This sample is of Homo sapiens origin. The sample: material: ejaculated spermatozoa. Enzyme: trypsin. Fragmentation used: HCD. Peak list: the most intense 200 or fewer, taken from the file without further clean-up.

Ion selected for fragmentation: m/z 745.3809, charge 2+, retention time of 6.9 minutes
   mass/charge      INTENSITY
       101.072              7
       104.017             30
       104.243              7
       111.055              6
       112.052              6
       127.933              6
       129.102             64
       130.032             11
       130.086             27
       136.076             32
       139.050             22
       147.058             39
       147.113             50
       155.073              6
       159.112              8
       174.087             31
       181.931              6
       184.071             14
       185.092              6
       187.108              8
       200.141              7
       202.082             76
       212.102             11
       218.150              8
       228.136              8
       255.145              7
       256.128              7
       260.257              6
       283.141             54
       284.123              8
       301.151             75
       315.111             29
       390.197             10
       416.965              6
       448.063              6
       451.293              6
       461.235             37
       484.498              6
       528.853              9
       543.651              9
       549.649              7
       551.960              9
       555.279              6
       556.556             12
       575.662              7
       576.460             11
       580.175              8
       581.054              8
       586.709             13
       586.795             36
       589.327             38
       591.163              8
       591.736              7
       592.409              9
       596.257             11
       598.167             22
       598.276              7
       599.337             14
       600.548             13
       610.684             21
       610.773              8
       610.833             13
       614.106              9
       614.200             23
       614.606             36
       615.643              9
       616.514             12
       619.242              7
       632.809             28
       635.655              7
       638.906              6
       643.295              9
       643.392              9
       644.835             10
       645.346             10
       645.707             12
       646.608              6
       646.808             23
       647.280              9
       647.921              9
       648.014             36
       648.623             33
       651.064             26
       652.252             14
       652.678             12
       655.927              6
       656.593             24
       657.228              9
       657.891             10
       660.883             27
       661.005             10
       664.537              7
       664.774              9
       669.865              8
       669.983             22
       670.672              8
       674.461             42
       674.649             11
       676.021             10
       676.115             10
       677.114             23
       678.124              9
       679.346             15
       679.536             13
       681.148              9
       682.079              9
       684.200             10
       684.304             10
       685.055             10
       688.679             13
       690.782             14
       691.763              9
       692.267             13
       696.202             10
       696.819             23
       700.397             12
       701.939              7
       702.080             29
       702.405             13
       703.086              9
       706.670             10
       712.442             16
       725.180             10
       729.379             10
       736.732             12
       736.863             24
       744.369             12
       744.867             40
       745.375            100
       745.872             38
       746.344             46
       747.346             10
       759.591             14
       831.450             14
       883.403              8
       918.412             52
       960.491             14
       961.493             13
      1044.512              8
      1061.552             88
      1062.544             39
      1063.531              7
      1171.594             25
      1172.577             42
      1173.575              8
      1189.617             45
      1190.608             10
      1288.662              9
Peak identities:
147.113  y1
390.197  y3
461.235  y4
589.327  y5
702.405  y6
831.450  y7
960.491  y8
1061.552  y9
1189.617  y10
1288.662  y11
644.835  y11(2+)
202.082  b2
301.151  b3
129.102  y1-H2O
130.086  y1-NH3
1044.512  y9-NH3
1171.594  y10-H2O
1172.577  y10-NH3
586.795  y10-NH3(2+)
679.346  y12-H2O(2+)
184.071  b2-H2O
283.141  b3-H2O
284.123  b3-NH3
883.403  b8-H2O
174.087  a2
736.863  precursor-NH3(2+)
745.375  precursor(2+)
101.072  Imm-Q
745.872  precursor(2+) isotope
961.493  y8 isotope
1173.575  y10-NH3 isotope
Interpretation: NSVQTEEIKANEK
ID confidence: 99%
Mods: none | Formula: C61H104N18O25 | Calculated mass: 1488.7420 Da | Matched intensity: 38% | Organism: Homo sapiens | Precursor neutral mass: 1488.747 Da